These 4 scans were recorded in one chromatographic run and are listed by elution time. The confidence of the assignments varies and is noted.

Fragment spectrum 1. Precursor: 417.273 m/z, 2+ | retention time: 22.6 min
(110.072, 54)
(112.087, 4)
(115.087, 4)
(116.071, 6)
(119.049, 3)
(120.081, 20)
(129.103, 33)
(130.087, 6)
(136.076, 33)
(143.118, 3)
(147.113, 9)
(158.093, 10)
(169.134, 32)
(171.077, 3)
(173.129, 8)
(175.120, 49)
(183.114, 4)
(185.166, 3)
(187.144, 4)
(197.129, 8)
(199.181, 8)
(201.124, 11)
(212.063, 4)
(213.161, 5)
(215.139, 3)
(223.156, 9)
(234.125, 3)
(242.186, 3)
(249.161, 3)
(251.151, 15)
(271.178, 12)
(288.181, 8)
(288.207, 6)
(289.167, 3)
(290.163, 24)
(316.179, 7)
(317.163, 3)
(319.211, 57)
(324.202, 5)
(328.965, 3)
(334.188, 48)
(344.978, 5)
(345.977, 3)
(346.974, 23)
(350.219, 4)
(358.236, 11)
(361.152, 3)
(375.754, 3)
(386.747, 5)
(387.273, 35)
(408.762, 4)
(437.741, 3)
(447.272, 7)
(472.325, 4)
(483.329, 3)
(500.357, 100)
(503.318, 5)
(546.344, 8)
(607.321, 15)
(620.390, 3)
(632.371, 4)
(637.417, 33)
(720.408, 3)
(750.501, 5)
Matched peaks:
| m/z | ion |
|---|---|
| 110.072 | imm H |
| 112.087 | imm R-NH3 |
| 158.093 | y1-NH3+ |
| 175.120 | y1+ |
| 223.156 | a2+ |
| 251.151 | b2+ |
| 271.178 | y2-NH3+ |
| 288.207 | y2+ |
| 350.219 | b3+ |
| 387.273 | y3+ |
| 408.762 | precursor-NH3++ |
| 447.272 | b4+ |
| 546.344 | b5+ |
Top hit: HLVPVLR
Posterior probability: 0.90

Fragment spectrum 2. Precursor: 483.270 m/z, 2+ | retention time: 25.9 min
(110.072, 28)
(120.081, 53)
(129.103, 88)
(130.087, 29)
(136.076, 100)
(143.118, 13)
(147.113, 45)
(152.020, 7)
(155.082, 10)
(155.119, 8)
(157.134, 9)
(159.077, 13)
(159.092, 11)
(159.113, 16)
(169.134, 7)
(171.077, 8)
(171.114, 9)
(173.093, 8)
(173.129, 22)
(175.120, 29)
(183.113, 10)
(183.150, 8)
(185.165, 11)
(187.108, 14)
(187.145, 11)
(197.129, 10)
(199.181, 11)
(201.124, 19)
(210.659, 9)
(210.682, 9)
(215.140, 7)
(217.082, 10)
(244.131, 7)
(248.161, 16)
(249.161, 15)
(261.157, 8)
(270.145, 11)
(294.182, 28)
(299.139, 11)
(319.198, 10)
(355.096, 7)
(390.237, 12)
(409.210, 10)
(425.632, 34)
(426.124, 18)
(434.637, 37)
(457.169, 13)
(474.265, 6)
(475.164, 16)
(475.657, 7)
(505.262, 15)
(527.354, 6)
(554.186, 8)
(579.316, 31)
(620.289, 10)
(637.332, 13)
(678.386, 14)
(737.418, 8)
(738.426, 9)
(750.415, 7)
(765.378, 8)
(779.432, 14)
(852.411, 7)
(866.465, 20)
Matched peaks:
| m/z | ion |
|---|---|
| 120.081 | imm F |
| 129.103 | y1-H2O+ |
| 130.087 | y1-NH3+ |
| 147.113 | y1+ |
| 173.129 | a2+ |
| 183.113 | b2-H2O+ |
| 201.124 | b2+ |
| 270.145 | b3-H2O+ |
| 474.265 | precursor-H2O++ |
| 678.386 | y6+ |
| 866.465 | y8+ |
Top hit: VTSFAELAK
Posterior probability: 0.35
Runners-up: EVALDYKK (0.30); something unlisted (0.35)
Different peptides fit this precursor.

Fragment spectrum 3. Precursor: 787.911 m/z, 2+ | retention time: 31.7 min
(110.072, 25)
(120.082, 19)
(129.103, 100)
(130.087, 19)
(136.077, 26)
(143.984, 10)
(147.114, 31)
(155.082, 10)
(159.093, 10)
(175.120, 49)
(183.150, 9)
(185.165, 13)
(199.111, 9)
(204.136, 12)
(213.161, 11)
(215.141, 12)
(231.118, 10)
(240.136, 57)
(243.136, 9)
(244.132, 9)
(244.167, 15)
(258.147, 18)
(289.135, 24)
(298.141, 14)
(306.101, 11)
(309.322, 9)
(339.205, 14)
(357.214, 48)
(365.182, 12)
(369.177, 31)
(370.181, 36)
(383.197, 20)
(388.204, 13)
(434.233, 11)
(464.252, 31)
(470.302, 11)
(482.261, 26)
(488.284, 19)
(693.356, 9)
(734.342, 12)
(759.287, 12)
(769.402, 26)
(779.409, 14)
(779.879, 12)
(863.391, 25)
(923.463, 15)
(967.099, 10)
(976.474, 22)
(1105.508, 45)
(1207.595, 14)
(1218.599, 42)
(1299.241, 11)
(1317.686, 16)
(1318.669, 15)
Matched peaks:
| m/z | ion |
|---|---|
| 129.103 | y1-H2O+ |
| 130.087 | y1-NH3+ |
| 147.114 | y1+ |
| 159.093 | imm W |
| 204.136 | y2+ |
| 240.136 | b2-H2O+ |
| 258.147 | b2+ |
| 339.205 | b3-H2O+ |
| 357.214 | b3+ |
| 434.233 | y4+ |
| 470.302 | b4+ |
| 734.342 | y6+ |
| 779.409 | precursor-NH3++ |
| 863.391 | y7+ |
| 976.474 | y8+ |
| 1105.508 | y9+ |
| 1218.599 | y10+ |
| 1317.686 | y11+ |
Top hit: EKVIELENWTEGK
Posterior probability: 0.99

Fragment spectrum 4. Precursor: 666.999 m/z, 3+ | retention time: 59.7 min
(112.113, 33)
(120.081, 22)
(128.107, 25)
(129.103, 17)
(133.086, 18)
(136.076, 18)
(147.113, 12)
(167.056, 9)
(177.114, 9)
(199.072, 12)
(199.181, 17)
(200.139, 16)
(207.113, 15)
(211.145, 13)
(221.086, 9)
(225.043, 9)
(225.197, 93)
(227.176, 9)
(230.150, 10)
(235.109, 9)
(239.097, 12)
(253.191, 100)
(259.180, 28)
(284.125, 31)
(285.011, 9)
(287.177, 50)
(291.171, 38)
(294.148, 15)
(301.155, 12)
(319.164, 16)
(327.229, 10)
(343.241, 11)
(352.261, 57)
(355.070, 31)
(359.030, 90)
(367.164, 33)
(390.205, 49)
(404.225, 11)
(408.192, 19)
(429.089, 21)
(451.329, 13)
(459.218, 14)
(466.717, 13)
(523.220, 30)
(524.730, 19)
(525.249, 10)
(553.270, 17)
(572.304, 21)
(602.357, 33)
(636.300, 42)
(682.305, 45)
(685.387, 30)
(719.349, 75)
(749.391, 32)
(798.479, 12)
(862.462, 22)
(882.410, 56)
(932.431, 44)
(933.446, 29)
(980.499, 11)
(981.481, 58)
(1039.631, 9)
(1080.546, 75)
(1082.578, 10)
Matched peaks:
| m/z | ion |
|---|---|
| 128.107 | a1+ |
| 129.103 | y1-H2O+ |
| 136.076 | imm Y |
| 147.113 | y1+ |
| 230.150 | y2-CH4SO+ |
| 284.125 | int. PAD |
| 291.171 | a2+ |
| 294.148 | y2+ |
| 301.155 | b2-H2O+ |
| 319.164 | b2+ |
| 390.205 | b3+ |
| 408.192 | y3+ |
| 459.218 | y4-CH4SO+ |
| 523.220 | y4+ |
| 553.270 | b4+ |
| 572.304 | y5-CH4SO+ |
| 636.300 | y5+ |
| 682.305 | b5+ |
| 685.387 | y6-CH4SO+ |
| 749.391 | y6+ |
| 798.479 | y7-CH4SO+ |
| 862.462 | y7+ |
Top hit: [+42.0106]-LYAYEPADTALLLDNM[+15.9949]K
Posterior probability: 0.90

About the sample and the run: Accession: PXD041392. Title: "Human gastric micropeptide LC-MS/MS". Organism: Homo sapiens. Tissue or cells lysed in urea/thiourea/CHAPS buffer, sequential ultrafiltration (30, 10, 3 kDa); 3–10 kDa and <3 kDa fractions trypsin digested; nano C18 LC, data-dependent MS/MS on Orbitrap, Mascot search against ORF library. The digesting enzyme was trypsin. The measurements were made on Orbitrap Fusion Lumos.